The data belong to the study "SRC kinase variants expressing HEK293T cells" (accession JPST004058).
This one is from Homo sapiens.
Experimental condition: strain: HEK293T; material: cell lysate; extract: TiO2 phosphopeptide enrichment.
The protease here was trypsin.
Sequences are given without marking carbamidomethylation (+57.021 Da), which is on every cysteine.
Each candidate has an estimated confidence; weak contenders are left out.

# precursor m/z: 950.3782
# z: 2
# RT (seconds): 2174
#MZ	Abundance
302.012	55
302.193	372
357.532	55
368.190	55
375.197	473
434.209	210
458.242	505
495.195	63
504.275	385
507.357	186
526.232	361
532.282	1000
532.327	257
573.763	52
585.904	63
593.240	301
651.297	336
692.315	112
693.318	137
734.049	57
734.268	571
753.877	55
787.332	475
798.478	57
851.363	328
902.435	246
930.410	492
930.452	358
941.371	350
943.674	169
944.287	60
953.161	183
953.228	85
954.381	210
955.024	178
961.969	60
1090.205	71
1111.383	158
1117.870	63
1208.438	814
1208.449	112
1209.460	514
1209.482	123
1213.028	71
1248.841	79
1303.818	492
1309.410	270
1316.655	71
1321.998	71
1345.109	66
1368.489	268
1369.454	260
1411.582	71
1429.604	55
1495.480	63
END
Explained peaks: 375.20 -> y3, 532.28 -> b5, 692.32 -> b6, 734.27 -> y11++, 941.37 -> precursor-H2O++, 1111.38 -> y8, 1208.45 -> y9, 1368.49 -> y10
Best candidate: FVEGVCPFCGY(+79.97)EEAR
Chance of being right: 90%
Modifications: phosphorylation on Y11 | Matched intensity: 24% | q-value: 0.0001 | Protein: Methionine--tRNA ligase, cytoplasmic (MARS1, P56192) | Position in protein: 400-414 | Taxon: Homo sapiens | Measured neutral mass: 1898.742 Da